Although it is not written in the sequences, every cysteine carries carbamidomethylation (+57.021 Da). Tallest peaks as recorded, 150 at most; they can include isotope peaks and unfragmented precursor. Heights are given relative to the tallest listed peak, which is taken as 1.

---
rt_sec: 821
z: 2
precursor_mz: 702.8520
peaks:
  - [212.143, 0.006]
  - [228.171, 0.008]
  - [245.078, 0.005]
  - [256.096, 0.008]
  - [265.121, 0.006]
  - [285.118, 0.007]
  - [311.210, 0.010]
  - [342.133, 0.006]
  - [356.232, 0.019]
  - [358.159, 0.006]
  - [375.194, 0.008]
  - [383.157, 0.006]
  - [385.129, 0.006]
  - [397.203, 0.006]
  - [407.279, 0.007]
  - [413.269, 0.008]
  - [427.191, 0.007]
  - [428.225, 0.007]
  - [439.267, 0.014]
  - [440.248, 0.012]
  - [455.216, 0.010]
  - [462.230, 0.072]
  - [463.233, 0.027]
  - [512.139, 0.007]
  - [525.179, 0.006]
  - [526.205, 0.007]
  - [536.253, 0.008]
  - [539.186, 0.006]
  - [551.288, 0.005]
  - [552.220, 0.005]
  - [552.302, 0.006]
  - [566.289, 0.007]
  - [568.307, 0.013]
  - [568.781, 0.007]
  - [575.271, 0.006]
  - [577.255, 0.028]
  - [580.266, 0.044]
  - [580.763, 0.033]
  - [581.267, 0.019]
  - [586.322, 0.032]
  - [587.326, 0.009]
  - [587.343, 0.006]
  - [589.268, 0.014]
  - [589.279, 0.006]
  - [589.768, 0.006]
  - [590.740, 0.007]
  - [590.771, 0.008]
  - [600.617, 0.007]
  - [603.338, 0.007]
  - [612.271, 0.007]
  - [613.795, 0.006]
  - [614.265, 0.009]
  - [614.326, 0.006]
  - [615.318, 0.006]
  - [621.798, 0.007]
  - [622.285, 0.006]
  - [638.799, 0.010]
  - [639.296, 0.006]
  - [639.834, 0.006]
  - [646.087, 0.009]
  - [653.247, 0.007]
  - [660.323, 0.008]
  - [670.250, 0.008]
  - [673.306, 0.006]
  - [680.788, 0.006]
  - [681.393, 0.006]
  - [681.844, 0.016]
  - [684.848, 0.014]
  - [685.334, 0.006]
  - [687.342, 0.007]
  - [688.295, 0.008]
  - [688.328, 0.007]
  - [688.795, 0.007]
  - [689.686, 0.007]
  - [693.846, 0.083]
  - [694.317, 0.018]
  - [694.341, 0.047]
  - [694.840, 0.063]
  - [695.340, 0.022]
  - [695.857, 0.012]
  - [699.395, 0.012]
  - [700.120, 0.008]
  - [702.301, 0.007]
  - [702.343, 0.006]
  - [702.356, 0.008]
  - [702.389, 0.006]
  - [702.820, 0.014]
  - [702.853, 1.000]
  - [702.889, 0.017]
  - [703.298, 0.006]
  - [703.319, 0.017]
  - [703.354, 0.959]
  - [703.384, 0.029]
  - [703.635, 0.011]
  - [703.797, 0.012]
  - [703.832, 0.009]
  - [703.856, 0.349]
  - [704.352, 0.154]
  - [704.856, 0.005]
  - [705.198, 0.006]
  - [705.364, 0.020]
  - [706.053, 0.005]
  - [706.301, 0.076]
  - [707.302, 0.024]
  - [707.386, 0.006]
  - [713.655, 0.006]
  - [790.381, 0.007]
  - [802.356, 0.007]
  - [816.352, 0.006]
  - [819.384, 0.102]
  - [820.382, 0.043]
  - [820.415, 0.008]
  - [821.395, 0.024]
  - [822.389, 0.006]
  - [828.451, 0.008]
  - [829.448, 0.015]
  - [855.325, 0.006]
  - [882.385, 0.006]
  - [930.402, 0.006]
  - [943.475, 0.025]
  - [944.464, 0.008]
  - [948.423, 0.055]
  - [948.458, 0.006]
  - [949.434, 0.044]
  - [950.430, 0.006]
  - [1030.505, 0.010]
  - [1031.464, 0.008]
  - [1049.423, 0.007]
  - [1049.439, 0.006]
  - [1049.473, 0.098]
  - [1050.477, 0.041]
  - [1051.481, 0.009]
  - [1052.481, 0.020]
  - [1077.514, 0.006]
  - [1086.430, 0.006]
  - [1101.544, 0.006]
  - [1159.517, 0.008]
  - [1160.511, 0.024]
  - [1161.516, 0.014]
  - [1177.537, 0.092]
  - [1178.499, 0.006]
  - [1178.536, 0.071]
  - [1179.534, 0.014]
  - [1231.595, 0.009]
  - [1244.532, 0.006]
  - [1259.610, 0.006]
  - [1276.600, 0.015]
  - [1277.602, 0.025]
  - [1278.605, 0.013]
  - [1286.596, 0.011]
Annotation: p(2+) at 702.853, y7 at 819.384, y9 at 1049.473, y10 at 1177.537, p-H2O(2+) at 693.846, y6 at 706.301, y4 at 462.230, y10 M+1 at 1178.536, p-H2O(2+) M+2 at 694.840, y8 at 948.423, p-H2O(2+) M+1 at 694.341, y10-H2O(2+) at 580.266, y8 M+1 at 949.434, y7 M+1 at 820.382, y9 M+1 at 1050.477, y10-H2O(2+) M+1 at 580.763, b5 at 586.322, y5 at 577.255, y4 M+1 at 463.233, b8 at 943.475, y10-NH3 at 1160.511, y6 M+1 at 707.302, p-H2O(2+) M+3 at 695.340, b3 at 356.232, y10-H2O(2+) M+2 at 581.267, y11 at 1276.600, b4-H2O at 439.267, y10 M+2 at 1179.534, y10(2+) at 589.268, y10-NH3 M+1 at 1161.516, b5-H2O at 568.307, b6 at 699.395, b4-NH3 at 440.248, y11(2+) at 638.799, b9 at 1030.505, b5 M+1 at 587.326, y9 M+2 at 1051.481, b7 at 828.451, y6-H2O at 688.295, y3 at 375.194, b2 at 228.171, y10-H2O at 1159.517, y9-H2O at 1031.464, y7-NH3 at 802.356, y8 M+2 at 950.430, int(LED) at 358.159, b10 at 1101.544, y10(2+) M+1 at 589.768, b6-H2O at 681.393, y11(2+) M+1 at 639.296, y8-H2O at 930.402, int(ED) at 245.078
Putative peptide: KVQTELEDSAER
Chance of being right: 0.99
Elemental formula: C57H97N17O24
Mass error: +0.1 ppm
Backbone bonds with an ion: 10 of 11
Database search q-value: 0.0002
Observed mass: 1403.689 Da

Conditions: Species of origin: Adineta vaga. Sample details: material: whole animal soluble protein extract. Proteolytic enzyme: trypsin. Recorded on timsTOF Pro.